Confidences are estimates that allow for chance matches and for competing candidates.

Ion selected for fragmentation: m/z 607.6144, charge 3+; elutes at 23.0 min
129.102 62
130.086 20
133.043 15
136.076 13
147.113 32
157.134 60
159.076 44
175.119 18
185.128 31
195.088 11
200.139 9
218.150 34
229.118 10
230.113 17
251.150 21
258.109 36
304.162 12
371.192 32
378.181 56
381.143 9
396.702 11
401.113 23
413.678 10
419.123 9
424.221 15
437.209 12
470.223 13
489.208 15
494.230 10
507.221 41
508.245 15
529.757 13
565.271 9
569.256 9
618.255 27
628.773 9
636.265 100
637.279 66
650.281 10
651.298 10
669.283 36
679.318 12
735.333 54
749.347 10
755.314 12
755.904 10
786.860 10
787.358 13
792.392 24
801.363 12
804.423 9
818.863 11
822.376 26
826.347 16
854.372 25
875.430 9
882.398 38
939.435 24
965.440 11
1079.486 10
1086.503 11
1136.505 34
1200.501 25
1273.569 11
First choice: LAE[+57.0215]LHGNM[+15.9949]FVEEC[+57.0215]AK
Probability: 90%
PTMs: carbamidomethylation on E3, oxidation on M8 and carbamidomethylation on C13; Elemental formula: C77H121N21O26S2; Mass error: -1.1 ppm; Intensity explained: 74%; Cleavages seen: 13 of 14; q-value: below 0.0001; Protein match: NAD-dependent protein deacylase sirtuin-6 (SIRT6, Q8N6T7); Residues: 129-143; Taxon: Homo sapiens; Neutral mass: 1819.821 Da; Order not fixed by the main ion series: G6-N7
Peaks accounted for: 147.113 y1 | 218.150 y2 | 378.181 y3 | 507.221 y4 | 636.265 y5 | 735.333 y6 | 882.398 y7 | 1200.501 y10 | 669.283 y11²⁺ | 818.863 y13²⁺ | 854.372 y14²⁺ | 185.128 b2 | 371.192 b3 | 792.392 b7 | 396.702 b7²⁺ | 939.435 b8 | 470.223 b8²⁺ | 1086.503 b9 | 129.102 y1-H2O | 130.086 y1-NH3 | 200.139 y2-H2O | 489.208 y4-H2O | 618.255 y5-H2O | 965.440 y8-CH4SO | 1079.486 y9-CH4SO | 1136.505 y10-CH4SO | 1273.569 y11-CH4SO | 786.860 y13-CH4SO²⁺ | 822.376 y14-CH4SO²⁺ | 157.134 a2 | 195.088 HG internal | 229.118 VE internal | 230.113 AE[+57.0215]-CO internal | 251.150 LH internal | 258.109 AE[+57.0215] internal | 401.113 EEC[+57.0215]-H2O internal | 419.123 EEC[+57.0215] internal | 133.043 C(cam) immonium | 787.358 y13-CH4SO²⁺+i

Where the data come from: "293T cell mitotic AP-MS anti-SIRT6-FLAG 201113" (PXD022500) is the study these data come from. The biological material was derived from Homo sapiens. Conditions of this sample: strain: HEK293T; material: cells; treatment: paclitaxel (mitotic arrest); time: mitosis; medium: DMEM with 10% fetal bovine serum; extract: anti-FLAG immunoprecipitation, in-gel digest. Digestion protease: trypsin. Which instrument and fragmentation? Q Exactive HF and HCD.